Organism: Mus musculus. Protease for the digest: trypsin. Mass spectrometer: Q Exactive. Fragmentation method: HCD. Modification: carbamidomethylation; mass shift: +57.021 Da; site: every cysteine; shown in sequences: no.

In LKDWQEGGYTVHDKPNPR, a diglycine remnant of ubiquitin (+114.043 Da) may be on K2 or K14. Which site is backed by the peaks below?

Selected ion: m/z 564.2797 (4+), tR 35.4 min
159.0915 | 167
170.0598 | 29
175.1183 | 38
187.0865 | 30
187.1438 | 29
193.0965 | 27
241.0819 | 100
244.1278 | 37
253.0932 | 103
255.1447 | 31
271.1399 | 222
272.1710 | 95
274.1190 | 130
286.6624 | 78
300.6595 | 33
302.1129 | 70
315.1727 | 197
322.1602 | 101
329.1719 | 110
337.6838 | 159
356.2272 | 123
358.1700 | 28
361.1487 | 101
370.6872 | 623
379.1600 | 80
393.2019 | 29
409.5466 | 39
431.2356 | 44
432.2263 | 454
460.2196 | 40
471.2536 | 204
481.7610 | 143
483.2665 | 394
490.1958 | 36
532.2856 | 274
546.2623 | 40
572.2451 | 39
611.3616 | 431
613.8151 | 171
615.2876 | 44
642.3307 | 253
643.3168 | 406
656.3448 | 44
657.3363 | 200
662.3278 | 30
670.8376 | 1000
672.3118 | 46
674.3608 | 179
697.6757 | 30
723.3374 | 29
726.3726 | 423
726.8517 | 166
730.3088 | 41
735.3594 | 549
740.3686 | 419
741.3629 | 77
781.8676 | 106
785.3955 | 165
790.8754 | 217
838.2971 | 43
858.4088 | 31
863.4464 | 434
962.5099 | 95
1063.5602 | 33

Modification at K2 explains y7(2+) at 432.2263, y13(2+) at 735.3594 and y7 at 863.4464; modification at K14 does not. Site = K2; peptide = LK[+114.0429]DWQEGGYTVHDKPNPR.

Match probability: 99%
Matched peaks:
- y1, 175.12
- y2, 272.17
- y4, 483.27
- y5, 611.36
- y7, 863.45
- y7(2+), 432.23
- y8, 962.51
- y8(2+), 481.76
- y9, 1063.56
- y9(2+), 532.29
- y10(2+), 613.82
- y10(3+), 409.55
- y11(2+), 642.33
- y12(2+), 670.84
- y13(2+), 735.36
- b2, 356.23
- b3, 471.25
- b4, 657.34
- b4(2+), 329.17
- b5, 785.40
- b5(2+), 393.20
- y2-NH3, 255.14
- y12-NH3(2+), 662.33
- y13-NH3(2+), 726.85
- y14-NH3(2+), 790.88
- internal DK, 244.13
- internal HD, 253.09
- internal DW-CO, 274.12
- internal DW, 302.11
- internal K[+114.0429]D, 358.17
- internal GGYT, 379.16
- internal K[+114.0429]DWQ, 672.31
- imm W, 159.09